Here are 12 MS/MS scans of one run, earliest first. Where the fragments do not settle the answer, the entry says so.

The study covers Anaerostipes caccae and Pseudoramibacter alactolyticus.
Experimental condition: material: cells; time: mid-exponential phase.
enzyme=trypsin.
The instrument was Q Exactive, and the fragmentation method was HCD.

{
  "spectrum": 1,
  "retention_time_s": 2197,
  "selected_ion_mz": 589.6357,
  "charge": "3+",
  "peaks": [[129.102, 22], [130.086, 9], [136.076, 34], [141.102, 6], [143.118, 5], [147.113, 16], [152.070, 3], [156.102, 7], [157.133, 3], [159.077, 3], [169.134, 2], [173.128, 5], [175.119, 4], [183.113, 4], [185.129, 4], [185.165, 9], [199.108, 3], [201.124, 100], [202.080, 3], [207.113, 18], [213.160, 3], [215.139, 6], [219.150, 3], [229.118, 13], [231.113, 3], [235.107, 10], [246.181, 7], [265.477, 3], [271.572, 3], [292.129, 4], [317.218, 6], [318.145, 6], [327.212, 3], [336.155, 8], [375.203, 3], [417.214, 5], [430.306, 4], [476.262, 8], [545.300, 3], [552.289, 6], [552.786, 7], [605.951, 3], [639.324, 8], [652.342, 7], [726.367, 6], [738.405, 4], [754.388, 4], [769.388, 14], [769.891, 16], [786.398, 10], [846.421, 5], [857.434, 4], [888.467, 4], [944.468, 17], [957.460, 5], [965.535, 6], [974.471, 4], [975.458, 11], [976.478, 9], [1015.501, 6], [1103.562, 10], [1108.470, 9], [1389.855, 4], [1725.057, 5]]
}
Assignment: DISFTVKEDDADLAVK at M+1, 99%
Chemical formula: C77H124N18O29; Monoisotopic mass: 1764.8782 Da; Share of listed intensity explained: 50%; Protein match: Aspartokinase (ANACAC_03244, B0MH07); Measured neutral mass: 1765.885 Da (M+1 peak)
Peak annotations:
| m/z | ion |
|---|---|
| 147.113 | y(1) +K |
| 246.181 | y(2) +V |
| 317.218 | y(3) +A |
| 430.306 | y(4) +L |
| 846.421 | y(8) |
| 975.458 | y(9) +E |
| 1103.562 | y(10) +K |
| 552.289 | y(10) 2+ |
| 652.342 | y(12) 2+ +TV |
| 769.388 | y(14) 2+ +SF |
| 229.118 | b(2) +DI |
| 129.102 | y(1)-H2O |
| 130.086 | y(1)-NH3 |
| 957.460 | y(9)-H2O |
| 201.124 | a(2) |
| 318.145 | internal SFT-H2O |
| 336.155 | internal SFT |
| 552.786 | y(10) 2+ 13C |
| 769.891 | y(14) 2+ 13C |

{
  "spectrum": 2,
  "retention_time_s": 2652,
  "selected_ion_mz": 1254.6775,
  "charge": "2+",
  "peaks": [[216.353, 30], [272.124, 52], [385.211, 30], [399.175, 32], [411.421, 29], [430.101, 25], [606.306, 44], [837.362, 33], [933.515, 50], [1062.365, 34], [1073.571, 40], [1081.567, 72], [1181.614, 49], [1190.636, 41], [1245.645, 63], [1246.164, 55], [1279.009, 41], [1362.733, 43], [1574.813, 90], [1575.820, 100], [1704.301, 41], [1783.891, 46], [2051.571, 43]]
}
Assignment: AEALINIAHPDFRDQLIKDAEK at M+1, 50%
Measured neutral mass: 2507.340 Da (M+1 peak)
Peak annotations:
| m/z | ion |
|---|---|
| 1362.733 | y(11) |
| 1574.813 | y(13) +PD |
| 272.124 | b(3) +AEA |
| 385.211 | b(4) +L |
| 933.515 | b(9) |
| 1245.645 | parent-NH3 2+ |
| 1575.820 | y(13) 13C |

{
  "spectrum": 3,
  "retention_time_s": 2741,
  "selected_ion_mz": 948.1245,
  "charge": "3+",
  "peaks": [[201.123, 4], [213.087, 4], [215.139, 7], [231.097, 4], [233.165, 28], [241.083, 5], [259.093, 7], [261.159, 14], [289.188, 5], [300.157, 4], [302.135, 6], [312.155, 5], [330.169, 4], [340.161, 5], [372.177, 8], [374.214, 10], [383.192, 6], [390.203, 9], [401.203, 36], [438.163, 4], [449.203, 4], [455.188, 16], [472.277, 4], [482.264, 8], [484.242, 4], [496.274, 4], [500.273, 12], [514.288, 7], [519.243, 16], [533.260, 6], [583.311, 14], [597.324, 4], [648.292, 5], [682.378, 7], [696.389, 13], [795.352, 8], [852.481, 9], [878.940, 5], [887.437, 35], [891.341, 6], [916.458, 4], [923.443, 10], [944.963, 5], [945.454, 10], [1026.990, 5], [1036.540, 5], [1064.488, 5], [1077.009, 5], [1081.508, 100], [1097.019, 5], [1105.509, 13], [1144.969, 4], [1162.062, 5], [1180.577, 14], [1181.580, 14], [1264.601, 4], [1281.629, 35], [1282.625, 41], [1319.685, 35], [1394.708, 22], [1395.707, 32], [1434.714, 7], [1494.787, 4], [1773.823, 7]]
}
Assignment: FIEEIGTYDPNQDPSVIKFDEDAAK at M+1, 99%
Chemical formula: C127H189N29O45; Monoisotopic mass: 2840.3392 Da; Share of listed intensity explained: 39%; Protein match: Small ribosomal subunit protein bS16 (rpsP, B0MJ60); Measured neutral mass: 2841.352 Da (M+1 peak)
Peak annotations:
| m/z | ion |
|---|---|
| 289.188 | y(3) +AAK |
| 533.260 | y(5) +ED |
| 648.292 | y(6) +D |
| 795.352 | y(7) +F |
| 923.443 | y(8) +K |
| 1036.540 | y(9) +I |
| 1319.685 | y(12) +PSV |
| 1434.714 | y(13) +D |
| 887.437 | y(16) 2+ +PNQ |
| 944.963 | y(17) 2+ +D |
| 1077.009 | y(19) 2+ +TY |
| 1105.509 | y(20) 2+ +G |
| 1162.062 | y(21) 2+ +I |
| 261.159 | b(2) +FI |
| 390.203 | b(3) +E |
| 519.243 | b(4) +E |
| 201.123 | y(2)-NH3 |
| 1097.019 | y(20)-NH3 2+ |
| 233.165 | a(2) |
| 300.157 | internal EIG |
| 340.161 | internal PNQ |
| 372.177 | internal IEE |
| 401.203 | internal EIGT |
| 455.188 | internal DPNQ |

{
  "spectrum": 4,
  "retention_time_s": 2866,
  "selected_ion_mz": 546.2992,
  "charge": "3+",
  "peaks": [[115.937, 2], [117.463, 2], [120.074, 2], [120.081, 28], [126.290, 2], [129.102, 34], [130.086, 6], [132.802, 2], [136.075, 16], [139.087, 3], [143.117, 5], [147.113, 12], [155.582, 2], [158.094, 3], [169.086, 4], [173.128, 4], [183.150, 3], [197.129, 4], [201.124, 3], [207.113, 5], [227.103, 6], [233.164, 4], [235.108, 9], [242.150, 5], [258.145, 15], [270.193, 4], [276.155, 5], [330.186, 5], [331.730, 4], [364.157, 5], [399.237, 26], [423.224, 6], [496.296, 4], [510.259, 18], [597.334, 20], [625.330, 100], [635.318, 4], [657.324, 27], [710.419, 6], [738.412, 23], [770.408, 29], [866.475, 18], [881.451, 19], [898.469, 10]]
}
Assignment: RLEPEIQLFSFEK at M+1, 99%
Chemical formula: C76H118N18O22; Monoisotopic mass: 1634.8668 Da; Share of listed intensity explained: 83%; Protein match: Cob(I)yrinic acid a,c-diamide adenosyltransferase (ANACAC_00063, B0M936); Measured neutral mass: 1635.876 Da (M+1 peak)
Peak annotations:
| m/z | ion |
|---|---|
| 147.113 | y(1) +K |
| 276.155 | y(2) +E |
| 423.224 | y(3) +F |
| 510.259 | y(4) +S |
| 657.324 | y(5) +F |
| 770.408 | y(6) +L |
| 898.469 | y(7) +Q |
| 270.193 | b(2) +RL |
| 399.237 | b(3) +E |
| 625.330 | b(5) +PE |
| 738.412 | b(6) +I |
| 866.475 | b(7) +Q |
| 129.102 | y(1)-H2O |
| 130.086 | y(1)-NH3 |
| 258.145 | y(2)-H2O |
| 881.451 | y(7)-NH3 |
| 597.334 | a(5) |
| 710.419 | a(6) |
| 207.113 | internal FS-CO |
| 227.103 | internal EP |
| 235.108 | internal FS |
| 242.150 | internal IQ |
| 120.081 | imm(F) |

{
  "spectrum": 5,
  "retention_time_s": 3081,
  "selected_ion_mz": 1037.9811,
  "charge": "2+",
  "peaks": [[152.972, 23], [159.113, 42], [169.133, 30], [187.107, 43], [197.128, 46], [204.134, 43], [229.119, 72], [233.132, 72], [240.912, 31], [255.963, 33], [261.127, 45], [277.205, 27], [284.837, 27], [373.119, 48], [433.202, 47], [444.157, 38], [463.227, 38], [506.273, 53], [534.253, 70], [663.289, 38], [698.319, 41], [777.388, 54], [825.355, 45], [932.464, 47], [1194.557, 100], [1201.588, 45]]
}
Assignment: M[+15.9949]LSGDFNVFDGVIETNDGK at M+1, 90%
Chemical formula: C89H136N22O33S; Monoisotopic mass: 2072.9361 Da; Share of listed intensity explained: 46%; Protein match: Basic membrane protein (ANACAC_00400, B0MA26); Measured neutral mass: 2073.948 Da (M+1 peak)
Peak annotations:
| m/z | ion |
|---|---|
| 204.134 | y(2) +GK |
| 433.202 | y(4) +ND |
| 534.253 | y(5) +T |
| 663.289 | y(6) +E |
| 932.464 | y(9) +GVI |
| 1194.557 | y(11) +FD |
| 261.127 | b(2) +M[+15.9949]L |
| 187.107 | y(2)-NH3 |
| 197.128 | b(2)-CH4SO |
| 233.132 | a(2) |

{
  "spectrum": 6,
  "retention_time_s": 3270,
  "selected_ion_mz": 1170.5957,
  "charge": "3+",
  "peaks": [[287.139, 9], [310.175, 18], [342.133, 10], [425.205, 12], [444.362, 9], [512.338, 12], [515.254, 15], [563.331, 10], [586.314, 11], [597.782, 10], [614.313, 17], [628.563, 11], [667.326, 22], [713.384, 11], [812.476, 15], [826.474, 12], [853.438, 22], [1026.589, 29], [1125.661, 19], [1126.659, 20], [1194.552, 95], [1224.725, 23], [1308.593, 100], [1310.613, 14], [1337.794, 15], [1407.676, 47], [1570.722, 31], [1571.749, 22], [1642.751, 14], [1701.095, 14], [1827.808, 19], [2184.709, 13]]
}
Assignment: IVSIVKDGDVVVLDGATGEAYVNPEDSVLEDYK at M+1, 90%
Chemical formula: C155H246N36O56; Monoisotopic mass: 3507.7508 Da; Share of listed intensity explained: 74%; Protein match: Phosphoenolpyruvate-protein phosphotransferase (ptsP, B0MJA7); Measured neutral mass: 3508.765 Da (M+1 peak)
Peak annotations:
| m/z | ion |
|---|---|
| 310.175 | y(2) +YK |
| 425.205 | y(3) +D |
| 667.326 | y(5) +LE |
| 853.438 | y(7) +SV |
| 1194.552 | y(10) +PED |
| 597.782 | y(10) 2+ |
| 1308.593 | y(11) +N |
| 1407.676 | y(12) +V |
| 1570.722 | y(13) +Y |
| 1827.808 | y(16) +GEA |
| 512.338 | b(5) |
| 812.476 | b(8) +KDG |
| 1026.589 | b(10) +DV |
| 1125.661 | b(11) +V |
| 563.331 | b(11) 2+ |
| 1224.725 | b(12) +V |
| 1337.794 | b(13) +L |
| 1126.659 | b(11) 13C |

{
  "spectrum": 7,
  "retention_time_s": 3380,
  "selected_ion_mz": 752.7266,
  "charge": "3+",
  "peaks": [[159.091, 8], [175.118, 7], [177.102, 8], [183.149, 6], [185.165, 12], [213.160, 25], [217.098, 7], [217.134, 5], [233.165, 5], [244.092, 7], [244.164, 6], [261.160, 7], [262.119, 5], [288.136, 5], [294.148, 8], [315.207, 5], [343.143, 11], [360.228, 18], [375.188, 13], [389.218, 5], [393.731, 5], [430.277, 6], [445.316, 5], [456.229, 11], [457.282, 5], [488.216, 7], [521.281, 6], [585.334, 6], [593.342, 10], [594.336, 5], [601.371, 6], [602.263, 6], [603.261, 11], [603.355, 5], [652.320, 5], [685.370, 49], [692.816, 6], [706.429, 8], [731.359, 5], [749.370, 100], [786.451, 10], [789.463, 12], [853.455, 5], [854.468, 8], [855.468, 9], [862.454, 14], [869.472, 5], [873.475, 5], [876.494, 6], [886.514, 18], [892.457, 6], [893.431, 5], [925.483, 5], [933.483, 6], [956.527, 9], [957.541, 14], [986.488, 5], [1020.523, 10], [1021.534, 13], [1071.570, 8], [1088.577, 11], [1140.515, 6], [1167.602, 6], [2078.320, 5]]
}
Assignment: VLFLQGGASSQFSAIPMNLM[+15.9949]K at M+1, 98%
Chemical formula: C101H163N25O29S2; Monoisotopic mass: 2254.1490 Da; Share of listed intensity explained: 59%; Protein match: Phosphoserine aminotransferase (serC, B0MCE5); Measured neutral mass: 2255.158 Da (M+1 peak)
Peak annotations:
| m/z | ion |
|---|---|
| 294.148 | y(2) +M[+15.9949]K |
| 521.281 | y(4) +NL |
| 652.320 | y(5) +M |
| 749.370 | y(6) +P |
| 375.188 | y(6) 2+ |
| 862.454 | y(7) +I |
| 933.483 | y(8) +A |
| 1020.523 | y(9) +S |
| 213.160 | b(2) +VL |
| 360.228 | b(3) +F |
| 601.371 | b(5) +LQ |
| 786.451 | b(8) +GGA |
| 1088.577 | b(11) +SSQ |
| 685.370 | y(6)-CH4SO |
| 956.527 | y(9)-CH4SO |
| 855.468 | b(9)-H2O |
| 185.165 | a(2) |
| 233.165 | internal LF-CO |
| 261.160 | internal LF |
| 343.143 | internal PMN |
| 389.218 | internal FLQ |
| 456.229 | internal IPMN |
| 603.261 | internal PMNLM[+15.9949] |
| 1021.534 | y(9) 13C |

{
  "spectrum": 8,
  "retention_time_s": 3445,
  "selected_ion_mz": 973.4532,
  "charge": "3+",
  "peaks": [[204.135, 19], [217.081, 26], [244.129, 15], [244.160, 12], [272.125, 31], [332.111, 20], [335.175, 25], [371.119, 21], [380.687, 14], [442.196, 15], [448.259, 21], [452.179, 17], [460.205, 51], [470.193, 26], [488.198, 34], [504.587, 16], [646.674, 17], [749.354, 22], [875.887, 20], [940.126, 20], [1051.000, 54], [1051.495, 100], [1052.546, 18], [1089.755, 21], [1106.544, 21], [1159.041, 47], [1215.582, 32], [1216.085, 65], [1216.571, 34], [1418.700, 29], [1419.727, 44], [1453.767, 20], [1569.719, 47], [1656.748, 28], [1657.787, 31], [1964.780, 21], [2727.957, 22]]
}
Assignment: SEN[+0.9840]GVITDPFSLSPEHTIQDADDLMGK at M+1, 90%
Chemical formula: C124H193N31O48S; Monoisotopic mass: 2916.3335 Da; Share of listed intensity explained: 62%; Protein match: Inosine-5'-monophosphate dehydrogenase (guaB, B0MGB3); Measured neutral mass: 2917.338 Da (M+1 peak)
Peak annotations:
| m/z | ion |
|---|---|
| 204.135 | y(2) +GK |
| 335.175 | y(3) +M |
| 448.259 | y(4) +L |
| 749.354 | y(7) +ADD |
| 1569.719 | y(14) |
| 1656.748 | y(15) +S |
| 1051.000 | y(19) 2+ |
| 1159.041 | y(21) 2+ +TD |
| 1215.582 | y(22) 2+ +I |
| 217.081 | b(2) +SE |
| 332.111 | b(3) +N[+0.9840] |
| 488.198 | b(5) +GV |
| 371.119 | b(4)-H2O |
| 470.193 | b(5)-H2O |
| 460.205 | a(5) |
| 272.125 | internal N[+0.9840]GV |
| 1051.495 | y(19) 2+ 13C |
| 1216.085 | y(22) 2+ 13C |

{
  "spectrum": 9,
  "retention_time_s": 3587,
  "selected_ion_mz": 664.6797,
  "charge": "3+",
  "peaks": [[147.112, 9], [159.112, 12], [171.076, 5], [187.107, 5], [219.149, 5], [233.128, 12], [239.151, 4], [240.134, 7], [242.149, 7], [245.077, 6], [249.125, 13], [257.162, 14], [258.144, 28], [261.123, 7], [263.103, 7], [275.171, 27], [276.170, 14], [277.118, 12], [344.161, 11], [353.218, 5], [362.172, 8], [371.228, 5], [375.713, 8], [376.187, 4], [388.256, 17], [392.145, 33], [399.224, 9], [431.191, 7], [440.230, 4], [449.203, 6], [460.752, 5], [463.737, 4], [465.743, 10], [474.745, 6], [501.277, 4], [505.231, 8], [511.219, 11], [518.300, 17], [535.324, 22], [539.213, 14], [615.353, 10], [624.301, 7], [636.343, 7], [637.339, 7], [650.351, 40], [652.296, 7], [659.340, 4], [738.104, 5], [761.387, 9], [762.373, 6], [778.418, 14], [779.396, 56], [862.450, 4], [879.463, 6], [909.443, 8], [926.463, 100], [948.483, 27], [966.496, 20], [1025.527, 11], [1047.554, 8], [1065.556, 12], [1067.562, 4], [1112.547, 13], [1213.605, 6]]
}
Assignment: FKIEPYTSVFEDFIQK at M+1, 99%
Chemical formula: C96H139N19O27; Monoisotopic mass: 1990.0088 Da; Share of listed intensity explained: 86%; Protein match: Electron transfer flavoprotein FAD-binding domain protein (etfA, B0MCR0); Measured neutral mass: 1991.017 Da (M+1 peak)
Peak annotations:
| m/z | ion |
|---|---|
| 147.112 | y(1) +K |
| 275.171 | y(2) +Q |
| 388.256 | y(3) +I |
| 535.324 | y(4) +F |
| 650.351 | y(5) +D |
| 779.396 | y(6) +E |
| 926.463 | y(7) +F |
| 463.737 | y(7) 2+ |
| 1025.527 | y(8) +V |
| 1112.547 | y(9) +S |
| 1213.605 | y(10) +T |
| 276.170 | b(2) +FK |
| 518.300 | b(4) +IE |
| 615.353 | b(5) +P |
| 778.418 | b(6) +Y |
| 879.463 | b(7) +T |
| 440.230 | b(7) 2+ |
| 966.496 | b(8) +S |
| 1065.556 | b(9) +V |
| 257.162 | y(2)-H2O |
| 258.144 | y(2)-NH3 |
| 371.228 | y(3)-NH3 |
| 762.373 | y(6)-NH3 |
| 909.443 | y(7)-NH3 |
| 501.277 | b(4)-NH3 |
| 761.387 | b(6)-NH3 |
| 862.450 | b(7)-NH3 |
| 948.483 | b(8)-H2O |
| 474.745 | b(8)-H2O 2+ |
| 1047.554 | b(9)-H2O |
| 159.112 | internal SV-CO |
| 187.107 | internal SV |
| 233.128 | internal PY-CO |
| 242.149 | internal IQ |
| 245.077 | internal ED |
| 249.125 | internal FE-CO |
| 261.123 | internal PY |
| 263.103 | internal DF |
| 277.118 | internal FE |
| 344.161 | internal PYT-H2O |
| 362.172 | internal PYT |
| 376.187 | internal VFE |
| 392.145 | internal FED |
| 449.203 | internal PYTS |
| 505.231 | internal EDFI |
| 539.213 | internal FEDF |

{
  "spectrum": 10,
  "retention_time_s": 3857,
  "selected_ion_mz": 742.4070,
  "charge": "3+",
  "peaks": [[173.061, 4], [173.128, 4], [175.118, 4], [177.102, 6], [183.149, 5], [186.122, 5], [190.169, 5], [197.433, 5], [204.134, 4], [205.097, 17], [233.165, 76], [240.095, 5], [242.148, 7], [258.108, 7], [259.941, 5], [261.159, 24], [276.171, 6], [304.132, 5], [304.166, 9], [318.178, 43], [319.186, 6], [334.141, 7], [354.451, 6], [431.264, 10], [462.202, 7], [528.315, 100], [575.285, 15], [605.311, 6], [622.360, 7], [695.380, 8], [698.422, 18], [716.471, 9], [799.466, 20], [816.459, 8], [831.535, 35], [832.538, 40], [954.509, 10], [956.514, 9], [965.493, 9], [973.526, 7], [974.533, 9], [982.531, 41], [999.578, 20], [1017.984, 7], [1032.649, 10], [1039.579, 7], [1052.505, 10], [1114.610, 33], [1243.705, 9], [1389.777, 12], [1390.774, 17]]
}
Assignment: no confident match
Measured neutral mass: 2224.199 Da

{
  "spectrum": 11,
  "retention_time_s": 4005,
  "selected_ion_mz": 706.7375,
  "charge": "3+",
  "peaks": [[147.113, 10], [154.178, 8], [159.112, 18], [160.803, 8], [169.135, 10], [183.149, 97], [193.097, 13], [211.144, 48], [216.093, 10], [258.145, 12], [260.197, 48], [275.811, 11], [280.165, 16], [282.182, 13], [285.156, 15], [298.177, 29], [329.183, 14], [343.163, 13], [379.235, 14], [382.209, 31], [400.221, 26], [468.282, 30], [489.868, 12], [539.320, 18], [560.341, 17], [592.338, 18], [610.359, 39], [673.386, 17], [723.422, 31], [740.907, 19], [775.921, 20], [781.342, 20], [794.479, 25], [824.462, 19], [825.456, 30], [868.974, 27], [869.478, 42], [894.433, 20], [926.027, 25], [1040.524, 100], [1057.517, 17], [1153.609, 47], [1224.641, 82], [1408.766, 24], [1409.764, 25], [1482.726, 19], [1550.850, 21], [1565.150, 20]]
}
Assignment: GIPLSVAAAIAISETYGKDIK at M+1, 99%
Chemical formula: C96H161N23O30; Monoisotopic mass: 2116.1780 Da; Share of listed intensity explained: 49%; Protein match: Orotate phosphoribosyltransferase (pyrE, B0MGQ7); Measured neutral mass: 2117.191 Da (M+1 peak)
Peak annotations:
| m/z | ion |
|---|---|
| 147.113 | y(1) +K |
| 260.197 | y(2) +I |
| 560.341 | y(5) +GKD |
| 1040.524 | y(9) |
| 1153.609 | y(10) +I |
| 1224.641 | y(11) +A |
| 1408.766 | y(13) +AI |
| 1550.850 | y(15) +AA |
| 775.921 | y(15) 2+ |
| 825.456 | y(16) 2+ +V |
| 868.974 | y(17) 2+ +S |
| 468.282 | b(5) |
| 258.145 | internal SVA |
| 280.165 | internal PLS-H2O |
| 298.177 | internal PLS |
| 329.183 | internal SVAA |
| 539.320 | internal PLSVAA |
| 869.478 | y(17) 2+ 13C |
| 1409.764 | y(13) 13C |

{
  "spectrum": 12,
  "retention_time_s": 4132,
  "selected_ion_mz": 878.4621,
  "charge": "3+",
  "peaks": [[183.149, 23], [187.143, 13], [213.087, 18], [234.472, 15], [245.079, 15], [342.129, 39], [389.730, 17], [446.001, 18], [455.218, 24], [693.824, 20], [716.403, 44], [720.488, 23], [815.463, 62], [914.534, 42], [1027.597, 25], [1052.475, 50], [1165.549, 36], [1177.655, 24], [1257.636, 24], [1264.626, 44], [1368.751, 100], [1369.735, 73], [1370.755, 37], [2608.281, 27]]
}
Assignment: AKEYM[+15.9949]DQGLLVPDELVVDLVVDR at M+1, 90%
Chemical formula: C116H190N28O39S; Monoisotopic mass: 2631.3466 Da; Share of listed intensity explained: 61%; Protein match: Adenylate kinase (adk, B0MGV8); Measured neutral mass: 2632.364 Da (M+1 peak)
Peak annotations:
| m/z | ion |
|---|---|
| 716.403 | y(6) |
| 815.463 | y(7) +V |
| 914.534 | y(8) +V |
| 1027.597 | y(9) +L |
| 1368.751 | y(12) +PDE |
| 1052.475 | b(9) |
| 1165.549 | b(10) +L |
| 1264.626 | b(11) +V |
| 213.087 | internal PD |
| 245.079 | internal DE |
| 342.129 | internal PDE |
| 455.218 | internal PDEL |